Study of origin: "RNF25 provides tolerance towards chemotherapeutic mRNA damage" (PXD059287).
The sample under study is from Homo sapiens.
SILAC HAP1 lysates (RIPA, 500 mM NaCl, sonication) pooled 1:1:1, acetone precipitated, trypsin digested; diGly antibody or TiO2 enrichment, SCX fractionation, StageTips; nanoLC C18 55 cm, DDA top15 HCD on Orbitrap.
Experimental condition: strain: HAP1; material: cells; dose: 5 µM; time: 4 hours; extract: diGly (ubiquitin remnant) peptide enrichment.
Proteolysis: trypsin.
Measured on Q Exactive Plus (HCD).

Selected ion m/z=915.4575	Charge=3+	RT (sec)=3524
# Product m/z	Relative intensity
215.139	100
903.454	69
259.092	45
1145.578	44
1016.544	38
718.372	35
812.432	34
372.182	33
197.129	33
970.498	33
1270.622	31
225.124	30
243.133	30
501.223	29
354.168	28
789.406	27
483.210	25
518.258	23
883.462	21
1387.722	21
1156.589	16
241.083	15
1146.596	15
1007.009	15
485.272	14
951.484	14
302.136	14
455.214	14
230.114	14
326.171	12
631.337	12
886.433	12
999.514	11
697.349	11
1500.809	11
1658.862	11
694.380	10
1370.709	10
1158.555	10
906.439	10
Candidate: EIEELTQENGTLK[+114.0429]EINASLNQEK - 99%
PTMs: a diglycine remnant of ubiquitin on K13; Theoretical neutral mass: 2743.3512 Da; Precursor mass error: -0.2 ppm; Explained intensity: 74%; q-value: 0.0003; Protein match: Centromere protein F (CENPF, P49454); Residues: 968-990; Neutral mass: 2743.351 Da
What each peak is: 518.26 (y4), 631.34 (y5), 718.37 (y6), 789.41 (y7), 903.45 (y8), 1016.54 (y9), 1145.58 (y10), 1387.72 (y11), 1500.81 (y12), 1658.86 (y14), 951.48 (y16²⁺), 243.13 (b2), 372.18 (b3), 501.22 (b4), 886.43 (y8-NH3), 999.51 (y9-NH3), 1370.71 (y11-NH3), 1007.01 (y17-NH3²⁺), 225.12 (b2-H2O), 354.17 (b3-H2O), 483.21 (b4-H2O), 697.35 (b6-H2O), 215.14 (a2), 230.11 (int. TQ), 241.08 (int. EE-H2O), 259.09 (int. EE), 485.27 (int. LK[+114.0429]E)